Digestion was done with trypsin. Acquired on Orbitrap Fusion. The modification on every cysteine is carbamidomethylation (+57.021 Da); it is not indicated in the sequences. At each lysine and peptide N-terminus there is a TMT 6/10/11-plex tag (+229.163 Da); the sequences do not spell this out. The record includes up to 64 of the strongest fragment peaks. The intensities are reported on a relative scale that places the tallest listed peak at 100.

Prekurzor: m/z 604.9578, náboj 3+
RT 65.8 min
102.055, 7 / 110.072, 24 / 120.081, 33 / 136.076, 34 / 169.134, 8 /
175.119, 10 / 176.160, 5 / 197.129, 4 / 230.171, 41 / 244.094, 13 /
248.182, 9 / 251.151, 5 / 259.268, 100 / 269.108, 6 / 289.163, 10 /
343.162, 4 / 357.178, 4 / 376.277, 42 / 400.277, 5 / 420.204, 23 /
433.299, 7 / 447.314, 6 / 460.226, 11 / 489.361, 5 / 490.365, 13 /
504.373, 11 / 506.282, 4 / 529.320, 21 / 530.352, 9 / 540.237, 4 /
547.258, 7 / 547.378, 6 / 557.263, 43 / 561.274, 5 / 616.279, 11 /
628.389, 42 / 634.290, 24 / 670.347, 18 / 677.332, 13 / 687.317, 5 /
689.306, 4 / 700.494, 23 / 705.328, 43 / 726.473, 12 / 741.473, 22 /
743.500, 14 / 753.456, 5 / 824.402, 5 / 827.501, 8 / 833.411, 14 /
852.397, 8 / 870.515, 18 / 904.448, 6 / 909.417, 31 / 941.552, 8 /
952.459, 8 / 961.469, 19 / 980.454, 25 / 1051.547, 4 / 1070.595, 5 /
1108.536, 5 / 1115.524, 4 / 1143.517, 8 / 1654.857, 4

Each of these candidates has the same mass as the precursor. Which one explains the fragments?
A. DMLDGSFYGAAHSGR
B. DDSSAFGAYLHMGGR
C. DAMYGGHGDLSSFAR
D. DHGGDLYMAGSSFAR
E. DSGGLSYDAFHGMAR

B, peptide DDSSAFGAYLHMGGR.

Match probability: 99%
What each peak is: y5 557.263; b5 705.328; whole tag 230.171; immonium Y 136.076; immonium F 120.081; b7 909.417; b8 980.454; immonium H 110.072; b4 634.290; y4 420.204; y9 961.469; y6 670.347; y7 833.411; a5 677.332; b4-18 616.279; b2 460.226; y1 175.119; y3 289.163; b6 852.397; a8 952.459; b9 1143.517; b3 547.258; y8 904.448; int(HM) 269.108; y10 1108.536; b5-18 687.317; a6 824.402; int(LH) 251.151; a9 1115.524; y5-17 540.237